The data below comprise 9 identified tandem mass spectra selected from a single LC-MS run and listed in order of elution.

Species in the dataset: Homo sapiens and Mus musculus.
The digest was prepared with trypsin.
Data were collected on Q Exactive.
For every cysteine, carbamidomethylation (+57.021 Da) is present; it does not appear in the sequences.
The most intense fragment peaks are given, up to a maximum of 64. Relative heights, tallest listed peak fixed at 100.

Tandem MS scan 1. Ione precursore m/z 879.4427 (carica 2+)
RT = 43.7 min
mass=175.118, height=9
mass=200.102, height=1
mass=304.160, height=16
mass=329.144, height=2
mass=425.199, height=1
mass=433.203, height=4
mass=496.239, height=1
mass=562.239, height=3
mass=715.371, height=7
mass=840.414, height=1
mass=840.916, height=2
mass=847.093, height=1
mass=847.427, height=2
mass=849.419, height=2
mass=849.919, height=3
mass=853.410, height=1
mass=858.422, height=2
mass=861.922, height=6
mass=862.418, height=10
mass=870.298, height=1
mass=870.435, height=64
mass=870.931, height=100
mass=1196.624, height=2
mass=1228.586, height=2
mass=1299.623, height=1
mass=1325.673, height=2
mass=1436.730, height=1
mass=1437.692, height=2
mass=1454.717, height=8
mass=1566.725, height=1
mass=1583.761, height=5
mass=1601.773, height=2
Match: QAELAAQKAREEEER (90%)
Modifications: none
Precursor mass error: +0.3 ppm
Bond coverage: 6 of 14
Stretches of unproven order: Q1-A2, L4-E11
Peak labels:
* 175.118 = y1
* 304.160 = y2
* 433.203 = y3
* 562.239 = y4
* 715.371 = y12++
* 200.102 = b2
* 329.144 = b3
* 1196.624 = b11
* 1325.673 = b12
* 1454.717 = b13
* 1583.761 = b14
* 1228.586 = y10-NH3
* 1299.623 = y11-NH3
* 425.199 = b4-NH3
* 496.239 = b5-NH3
* 1437.692 = b13-NH3
* 1566.725 = b14-NH3
* 870.435 = prec-H2O++
* 870.931 = prec-NH3++

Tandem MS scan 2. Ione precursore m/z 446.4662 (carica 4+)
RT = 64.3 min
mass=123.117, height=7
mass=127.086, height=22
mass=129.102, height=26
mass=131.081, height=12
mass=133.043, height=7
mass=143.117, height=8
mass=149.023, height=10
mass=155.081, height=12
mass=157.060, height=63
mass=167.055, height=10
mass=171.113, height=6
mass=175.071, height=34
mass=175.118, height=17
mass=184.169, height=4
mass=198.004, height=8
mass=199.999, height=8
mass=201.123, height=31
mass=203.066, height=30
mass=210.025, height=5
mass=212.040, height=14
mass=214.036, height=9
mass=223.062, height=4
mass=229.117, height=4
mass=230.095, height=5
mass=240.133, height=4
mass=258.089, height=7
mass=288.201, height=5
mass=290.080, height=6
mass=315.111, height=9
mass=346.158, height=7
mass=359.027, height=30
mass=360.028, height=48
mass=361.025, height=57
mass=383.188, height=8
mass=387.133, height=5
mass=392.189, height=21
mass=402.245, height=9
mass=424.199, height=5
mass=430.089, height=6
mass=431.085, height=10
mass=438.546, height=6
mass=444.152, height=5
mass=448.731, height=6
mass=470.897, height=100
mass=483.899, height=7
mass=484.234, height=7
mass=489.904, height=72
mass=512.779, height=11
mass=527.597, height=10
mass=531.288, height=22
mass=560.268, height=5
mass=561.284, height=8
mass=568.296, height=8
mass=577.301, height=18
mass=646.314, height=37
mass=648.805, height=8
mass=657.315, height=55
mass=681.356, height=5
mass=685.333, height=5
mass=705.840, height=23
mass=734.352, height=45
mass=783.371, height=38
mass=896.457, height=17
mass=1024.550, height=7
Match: SDLGPCEKIHDENLR (99%)
Modifications: only the fixed ones
Precursor mass error: -0.5 ppm
Bond coverage: 13 of 14
Stretches of unproven order: S1-D2
Peak labels:
* 175.118 = y1
* 288.201 = y2
* 402.245 = y3
* 531.288 = y4
* 646.314 = y5
* 783.371 = y6
* 392.189 = y6++
* 896.457 = y7
* 448.731 = y7++
* 1024.550 = y8
* 512.779 = y8++
* 577.301 = y9++
* 657.315 = y10++
* 438.546 = y10+++
* 705.840 = y11++
* 470.897 = y11+++
* 734.352 = y12++
* 489.904 = y12+++
* 527.597 = y13+++
* 203.066 = b2
* 383.188 = y6-H2O++
* 568.296 = y9-H2O++
* 648.805 = y10-NH3++
* 560.268 = b10-H2O++
* 175.071 = a2
* 127.086 = int GP-CO
* 143.117 = int LG-CO
* 155.081 = int GP
* 171.113 = int LG
* 201.123 = int DL-CO
* 229.117 = int DL
* 230.095 = int PC-CO
* 258.089 = int PC
* 290.080 = int CE
* 315.111 = int GPC
* 387.133 = int PCE
* 444.152 = int GPCE
* 133.043 = immonium C(cam)

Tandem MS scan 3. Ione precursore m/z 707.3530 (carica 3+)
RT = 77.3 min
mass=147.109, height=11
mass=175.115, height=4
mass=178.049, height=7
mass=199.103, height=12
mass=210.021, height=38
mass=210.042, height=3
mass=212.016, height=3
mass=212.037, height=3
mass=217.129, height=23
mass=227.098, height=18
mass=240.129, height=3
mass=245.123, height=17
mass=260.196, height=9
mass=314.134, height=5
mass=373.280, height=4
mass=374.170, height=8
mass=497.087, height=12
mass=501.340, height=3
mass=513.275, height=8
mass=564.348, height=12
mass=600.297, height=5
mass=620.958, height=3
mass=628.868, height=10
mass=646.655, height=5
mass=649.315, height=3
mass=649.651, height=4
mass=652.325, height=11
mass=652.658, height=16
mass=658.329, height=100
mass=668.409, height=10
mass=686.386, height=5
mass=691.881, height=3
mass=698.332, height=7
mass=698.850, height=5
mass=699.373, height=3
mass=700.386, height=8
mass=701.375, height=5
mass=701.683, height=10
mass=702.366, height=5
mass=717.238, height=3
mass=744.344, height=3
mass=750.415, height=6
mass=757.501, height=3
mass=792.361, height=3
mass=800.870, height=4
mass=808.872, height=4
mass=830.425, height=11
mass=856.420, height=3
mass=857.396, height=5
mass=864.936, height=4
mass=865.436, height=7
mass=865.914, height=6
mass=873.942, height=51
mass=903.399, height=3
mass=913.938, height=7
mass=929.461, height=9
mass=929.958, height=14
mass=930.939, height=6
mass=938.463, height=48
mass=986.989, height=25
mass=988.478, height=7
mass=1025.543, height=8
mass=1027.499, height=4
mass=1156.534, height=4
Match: FPESCQDEVRDQKQLLK (99%)
Modifications: only the fixed ones
Precursor mass error: +0.2 ppm
Bond coverage: 12 of 16
Stretches of unproven order: V9-D11, Q12-K13, L16-K17
Peak labels:
* 260.196 = y2
* 373.280 = y3
* 501.340 = y4
* 757.501 = y6
* 564.348 = y9++
* 628.868 = y10++
* 686.386 = y11++
* 750.415 = y12++
* 830.425 = y13++
* 873.942 = y14++
* 938.463 = y15++
* 986.989 = y16++
* 658.329 = y16+++
* 374.170 = b3
* 930.939 = b15++
* 864.936 = y14-H2O++
* 865.436 = y14-NH3++
* 929.461 = y15-H2O++
* 929.958 = y15-NH3++
* 701.683 = prec-NH3+++
* 314.134 = int PES

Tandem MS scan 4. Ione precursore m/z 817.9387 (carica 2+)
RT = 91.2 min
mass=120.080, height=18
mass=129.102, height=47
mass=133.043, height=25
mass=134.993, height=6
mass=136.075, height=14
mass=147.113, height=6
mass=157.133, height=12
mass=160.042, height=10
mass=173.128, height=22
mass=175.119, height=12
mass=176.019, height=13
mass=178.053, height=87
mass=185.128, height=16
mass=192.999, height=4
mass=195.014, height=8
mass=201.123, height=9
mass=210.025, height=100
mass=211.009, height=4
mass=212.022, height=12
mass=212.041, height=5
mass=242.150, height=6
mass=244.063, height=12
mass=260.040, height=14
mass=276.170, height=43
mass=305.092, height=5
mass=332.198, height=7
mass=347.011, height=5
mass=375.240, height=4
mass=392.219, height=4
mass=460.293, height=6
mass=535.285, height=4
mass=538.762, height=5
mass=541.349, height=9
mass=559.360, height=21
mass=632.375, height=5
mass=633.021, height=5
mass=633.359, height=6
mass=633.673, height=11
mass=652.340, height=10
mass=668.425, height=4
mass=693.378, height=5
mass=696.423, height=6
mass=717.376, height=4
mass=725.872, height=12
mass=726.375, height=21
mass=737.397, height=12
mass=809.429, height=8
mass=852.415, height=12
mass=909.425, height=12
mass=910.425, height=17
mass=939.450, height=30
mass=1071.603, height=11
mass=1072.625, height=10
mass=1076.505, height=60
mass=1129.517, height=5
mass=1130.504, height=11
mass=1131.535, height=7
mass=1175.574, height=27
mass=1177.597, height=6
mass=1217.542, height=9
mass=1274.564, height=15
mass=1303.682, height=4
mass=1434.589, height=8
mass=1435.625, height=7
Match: AIFKVHSDFTAAATR (99%)
Modifications: none
Precursor mass error: +3.2 ppm
Bond coverage: 9 of 14
Stretches of unproven order: A1-I2, F9-A13
Peak labels:
* 175.119 = y1
* 276.170 = y2
* 737.397 = y7
* 852.415 = y8
* 939.450 = y9
* 1076.505 = y10
* 538.762 = y10++
* 1175.574 = y11
* 1303.682 = y12
* 652.340 = y12++
* 725.872 = y13++
* 185.128 = b2
* 332.198 = b3
* 460.293 = b4
* 559.360 = b5
* 696.423 = b6
* 717.376 = y13-NH3++
* 541.349 = b5-H2O
* 157.133 = a2
* 668.425 = a6
* 809.429 = prec-NH3++
* 375.240 = int FKV
* 120.080 = immonium F

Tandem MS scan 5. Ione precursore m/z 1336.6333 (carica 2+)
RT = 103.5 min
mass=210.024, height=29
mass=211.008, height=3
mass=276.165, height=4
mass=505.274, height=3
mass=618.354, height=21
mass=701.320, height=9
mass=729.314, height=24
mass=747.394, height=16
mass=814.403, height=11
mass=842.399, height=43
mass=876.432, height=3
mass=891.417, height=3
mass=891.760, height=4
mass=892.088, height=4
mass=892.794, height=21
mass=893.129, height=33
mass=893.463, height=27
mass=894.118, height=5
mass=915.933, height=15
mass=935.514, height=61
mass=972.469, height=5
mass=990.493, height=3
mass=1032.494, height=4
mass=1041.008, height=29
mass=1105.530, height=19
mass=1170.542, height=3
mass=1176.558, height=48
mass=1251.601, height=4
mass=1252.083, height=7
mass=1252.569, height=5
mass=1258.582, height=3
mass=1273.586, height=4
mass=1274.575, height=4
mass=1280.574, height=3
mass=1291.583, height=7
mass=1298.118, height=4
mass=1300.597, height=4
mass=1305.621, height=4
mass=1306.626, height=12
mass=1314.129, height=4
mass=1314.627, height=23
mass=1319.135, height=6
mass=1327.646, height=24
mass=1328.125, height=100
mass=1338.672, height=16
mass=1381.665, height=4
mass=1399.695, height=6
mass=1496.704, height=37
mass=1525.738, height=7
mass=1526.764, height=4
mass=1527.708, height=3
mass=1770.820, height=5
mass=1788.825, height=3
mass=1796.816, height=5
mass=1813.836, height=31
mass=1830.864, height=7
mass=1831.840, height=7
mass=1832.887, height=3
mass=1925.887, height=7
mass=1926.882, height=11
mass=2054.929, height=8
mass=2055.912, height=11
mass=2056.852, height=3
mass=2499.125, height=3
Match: LGYEEHIPGQTRDWNEELQTTR (99%)
Modifications: none
Precursor mass error: -4.0 ppm
Bond coverage: 12 of 21
Stretches of unproven order: L1-E4, P8-R12, Q19-T20, T21-R22
Peak labels:
* 276.165 = y2
* 505.274 = y4
* 618.354 = y5
* 747.394 = y6
* 876.432 = y7
* 990.493 = y8
* 1176.558 = y9
* 1291.583 = y10
* 1830.864 = y15
* 915.933 = y15++
* 972.469 = y16++
* 1041.008 = y17++
* 1105.530 = y18++
* 729.314 = b6
* 842.399 = b7
* 1381.665 = b12
* 1496.704 = b13
* 1796.816 = b15
* 1925.887 = b16
* 2054.929 = b17
* 1273.586 = y10-H2O
* 1274.575 = y10-NH3
* 1813.836 = y15-NH3
* 1032.494 = y17-NH3++
* 701.320 = a6
* 814.403 = a7
* 1327.646 = prec-H2O++
* 1328.125 = prec-NH3++
* 1926.882 = b16 M+1

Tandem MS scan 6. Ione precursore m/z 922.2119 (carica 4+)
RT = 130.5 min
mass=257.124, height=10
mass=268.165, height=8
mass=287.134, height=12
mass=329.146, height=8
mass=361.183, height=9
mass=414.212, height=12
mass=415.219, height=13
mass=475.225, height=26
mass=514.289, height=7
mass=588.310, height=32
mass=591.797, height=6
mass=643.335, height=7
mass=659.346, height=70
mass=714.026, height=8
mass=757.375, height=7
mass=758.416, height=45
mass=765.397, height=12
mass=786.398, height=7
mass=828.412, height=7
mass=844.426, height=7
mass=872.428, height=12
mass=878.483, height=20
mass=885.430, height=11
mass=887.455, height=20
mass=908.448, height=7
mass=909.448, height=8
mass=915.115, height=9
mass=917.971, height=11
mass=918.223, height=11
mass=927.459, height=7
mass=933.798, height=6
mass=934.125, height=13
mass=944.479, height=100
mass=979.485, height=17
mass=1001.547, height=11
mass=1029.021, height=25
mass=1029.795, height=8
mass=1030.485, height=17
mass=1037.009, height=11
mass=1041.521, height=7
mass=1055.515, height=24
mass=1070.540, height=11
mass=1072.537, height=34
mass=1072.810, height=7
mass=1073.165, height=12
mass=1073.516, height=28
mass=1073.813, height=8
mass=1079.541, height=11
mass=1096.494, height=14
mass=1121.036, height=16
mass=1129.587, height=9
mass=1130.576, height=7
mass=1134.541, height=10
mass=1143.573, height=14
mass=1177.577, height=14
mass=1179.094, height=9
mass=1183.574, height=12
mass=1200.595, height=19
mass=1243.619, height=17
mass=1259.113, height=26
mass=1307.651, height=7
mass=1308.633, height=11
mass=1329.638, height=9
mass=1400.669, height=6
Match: LTAEVENAKCQNSKLEAAVTQAEQQGEVALNDAR (99%)
Modifications: only the fixed ones
Precursor mass error: +4.7 ppm
Bond coverage: 20 of 33
Stretches of unproven order: L1-E4, K9-E16, D32-R34
Peak labels:
* 361.183 = y3
* 475.225 = y4
* 588.310 = y5
* 659.346 = y6
* 758.416 = y7
* 887.455 = y8
* 944.479 = y9
* 1072.537 = y10
* 1200.595 = y11
* 1329.638 = y12
* 1400.669 = y13
* 415.219 = b4
* 514.289 = b5
* 643.335 = b6
* 757.375 = b7
* 828.412 = b8
* 908.448 = b16++
* 979.485 = b18++
* 1029.021 = b19++
* 1079.541 = b20++
* 1143.573 = b21++
* 1179.094 = b22++
* 786.398 = b22+++
* 1243.619 = b23++
* 1307.651 = b24++
* 933.798 = b26+++
* 927.459 = y9-NH3
* 1055.515 = y10-NH3
* 1183.574 = y11-NH3
* 591.797 = y11-H2O++
* 268.165 = b3-H2O
* 1070.540 = b20-H2O++
* 257.124 = int QQ
* 329.146 = int QAE
* 934.125 = b26+++ M+1

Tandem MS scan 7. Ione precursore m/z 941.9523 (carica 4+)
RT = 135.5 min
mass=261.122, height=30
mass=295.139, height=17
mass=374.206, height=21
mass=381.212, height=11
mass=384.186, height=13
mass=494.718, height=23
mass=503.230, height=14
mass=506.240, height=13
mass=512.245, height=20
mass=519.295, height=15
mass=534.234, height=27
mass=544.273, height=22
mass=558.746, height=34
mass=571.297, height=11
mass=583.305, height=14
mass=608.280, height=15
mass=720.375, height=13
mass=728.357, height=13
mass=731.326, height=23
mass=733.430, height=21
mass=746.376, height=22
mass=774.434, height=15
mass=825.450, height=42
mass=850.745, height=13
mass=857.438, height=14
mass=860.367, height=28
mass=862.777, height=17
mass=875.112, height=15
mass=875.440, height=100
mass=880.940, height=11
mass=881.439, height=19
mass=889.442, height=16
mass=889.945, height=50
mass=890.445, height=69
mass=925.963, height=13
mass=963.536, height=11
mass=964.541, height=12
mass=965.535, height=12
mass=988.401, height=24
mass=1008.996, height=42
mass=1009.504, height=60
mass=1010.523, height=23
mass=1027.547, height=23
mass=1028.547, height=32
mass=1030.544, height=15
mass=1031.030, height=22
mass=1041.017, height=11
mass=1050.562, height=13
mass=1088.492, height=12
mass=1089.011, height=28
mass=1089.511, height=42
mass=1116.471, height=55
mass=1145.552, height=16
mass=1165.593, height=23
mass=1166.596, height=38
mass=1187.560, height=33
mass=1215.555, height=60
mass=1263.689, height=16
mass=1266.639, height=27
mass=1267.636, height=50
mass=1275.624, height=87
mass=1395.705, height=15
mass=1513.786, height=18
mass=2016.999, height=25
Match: IRDWCEQQVPYLCPDYQSYFQTIEELQKK (90%)
Modifications: only the fixed ones
Precursor mass error: +4.0 ppm
Bond coverage: 12 of 28
Stretches of unproven order: I1-W4, P10-Y11, P14-Q17, S18-Y19, F20-I23, E24-K29
Peak labels:
* 774.434 = y6
* 1263.689 = y10
* 1513.786 = y12
* 2016.999 = y16
* 1008.996 = y16++
* 1089.011 = y17++
* 1145.552 = y18++
* 850.745 = y20+++
* 571.297 = b4
* 731.326 = b5
* 860.367 = b6
* 494.718 = b7++
* 558.746 = b8++
* 1215.555 = b9
* 608.280 = b9++
* 1187.560 = a9
* 374.206 = int PYL
* 534.234 = int PYLC
* 1009.504 = y16++ M+1
* 1089.511 = y17++ M+1

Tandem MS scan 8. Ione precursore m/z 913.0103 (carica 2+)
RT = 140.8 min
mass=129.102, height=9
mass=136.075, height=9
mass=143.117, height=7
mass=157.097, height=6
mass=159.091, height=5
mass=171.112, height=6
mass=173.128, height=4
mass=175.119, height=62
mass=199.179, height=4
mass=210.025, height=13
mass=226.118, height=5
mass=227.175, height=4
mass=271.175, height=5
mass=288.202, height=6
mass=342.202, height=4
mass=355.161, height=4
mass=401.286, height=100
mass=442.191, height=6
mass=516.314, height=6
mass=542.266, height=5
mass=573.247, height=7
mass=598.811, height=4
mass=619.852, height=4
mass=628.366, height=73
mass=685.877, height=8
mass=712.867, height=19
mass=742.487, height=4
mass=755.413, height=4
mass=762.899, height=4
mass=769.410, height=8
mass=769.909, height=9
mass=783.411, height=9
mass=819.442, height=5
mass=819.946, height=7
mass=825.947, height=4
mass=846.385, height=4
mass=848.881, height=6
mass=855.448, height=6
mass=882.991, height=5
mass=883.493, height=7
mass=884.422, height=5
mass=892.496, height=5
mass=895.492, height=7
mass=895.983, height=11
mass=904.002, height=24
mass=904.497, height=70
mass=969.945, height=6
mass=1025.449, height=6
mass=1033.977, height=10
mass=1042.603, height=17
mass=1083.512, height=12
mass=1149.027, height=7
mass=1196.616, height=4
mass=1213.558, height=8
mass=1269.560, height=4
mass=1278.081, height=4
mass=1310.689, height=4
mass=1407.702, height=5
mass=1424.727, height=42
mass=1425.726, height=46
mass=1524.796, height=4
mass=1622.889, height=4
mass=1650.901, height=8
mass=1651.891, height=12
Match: GIIGNDGRHYILDLLR (99%)
Modifications: none
Precursor mass error: +3.0 ppm
Bond coverage: 10 of 15
Stretches of unproven order: G1-I2, I3-N5, G7-R8, H9-Y10
Peak labels:
* 175.119 = y1
* 288.202 = y2
* 401.286 = y3
* 516.314 = y4
* 742.487 = y6
* 1042.603 = y8
* 628.366 = y10++
* 685.877 = y11++
* 171.112 = b2
* 783.411 = b8
* 542.266 = b10++
* 1196.616 = b11
* 598.811 = b11++
* 1424.727 = b13
* 712.867 = b13++
* 769.410 = b14++
* 1650.901 = b15
* 825.947 = b15++
* 271.175 = y2-NH3
* 619.852 = y10-NH3++
* 1524.796 = y13-NH3
* 762.899 = y13-NH3++
* 819.442 = y14-NH3++
* 1407.702 = b13-NH3
* 143.117 = a2
* 755.413 = a8
* 1622.889 = a15
* 904.002 = prec-H2O++
* 904.497 = prec-NH3++
* 199.179 = int II-CO
* 227.175 = int II
* 342.202 = int ILD
* 136.075 = immonium Y
* 769.909 = b14++ M+1
* 819.946 = y14-NH3++ M+1
* 1425.726 = b13 M+1
* 1651.891 = b15 M+1

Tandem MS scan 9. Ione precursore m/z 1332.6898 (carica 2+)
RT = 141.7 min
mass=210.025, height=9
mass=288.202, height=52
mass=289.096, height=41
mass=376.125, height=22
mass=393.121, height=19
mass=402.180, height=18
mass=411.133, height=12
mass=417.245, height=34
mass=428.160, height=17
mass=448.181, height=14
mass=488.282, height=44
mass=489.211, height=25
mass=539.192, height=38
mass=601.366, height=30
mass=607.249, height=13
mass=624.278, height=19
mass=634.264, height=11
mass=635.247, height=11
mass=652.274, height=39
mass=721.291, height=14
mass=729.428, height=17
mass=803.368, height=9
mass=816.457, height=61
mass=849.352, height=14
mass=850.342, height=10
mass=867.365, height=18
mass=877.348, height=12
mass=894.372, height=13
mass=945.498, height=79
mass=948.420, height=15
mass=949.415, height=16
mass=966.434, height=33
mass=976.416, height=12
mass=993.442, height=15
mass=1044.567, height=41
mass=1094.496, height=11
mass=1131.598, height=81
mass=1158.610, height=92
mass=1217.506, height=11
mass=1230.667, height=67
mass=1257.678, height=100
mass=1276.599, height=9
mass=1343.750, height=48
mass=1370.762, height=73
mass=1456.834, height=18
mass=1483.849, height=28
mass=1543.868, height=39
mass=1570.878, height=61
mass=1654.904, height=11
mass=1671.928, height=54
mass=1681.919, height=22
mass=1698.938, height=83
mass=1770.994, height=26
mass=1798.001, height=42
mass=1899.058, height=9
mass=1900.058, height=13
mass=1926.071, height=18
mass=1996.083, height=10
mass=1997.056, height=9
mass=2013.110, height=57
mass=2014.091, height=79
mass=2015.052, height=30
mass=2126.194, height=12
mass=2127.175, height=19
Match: YSCQLNQVQSLIVSVESQLAEIR (99%)
Modifications: only the fixed ones
Precursor mass error: +2.3 ppm
Bond coverage: 19 of 22
Stretches of unproven order: Y1-C3, I22-R23
Peak labels:
* 288.202 = y2
* 417.245 = y3
* 488.282 = y4
* 601.366 = y5
* 729.428 = y6
* 816.457 = y7
* 945.498 = y8
* 1044.567 = y9
* 1131.598 = y10
* 1230.667 = y11
* 1343.750 = y12
* 1456.834 = y13
* 1543.868 = y14
* 1671.928 = y15
* 1770.994 = y16
* 1899.058 = y17
* 2013.110 = y18
* 2126.194 = y19
* 411.133 = b3
* 539.192 = b4
* 652.274 = b5
* 894.372 = b7
* 993.442 = b8
* 1654.904 = y15-NH3
* 1996.083 = y18-NH3
* 393.121 = b3-H2O
* 634.264 = b5-H2O
* 635.247 = b5-NH3
* 877.348 = b7-NH3
* 976.416 = b8-NH3
* 624.278 = a5
* 289.096 = int CQ
* 376.125 = int SCQ
* 402.180 = int CQL
* 489.211 = int SCQL
* 1900.058 = y17 M+1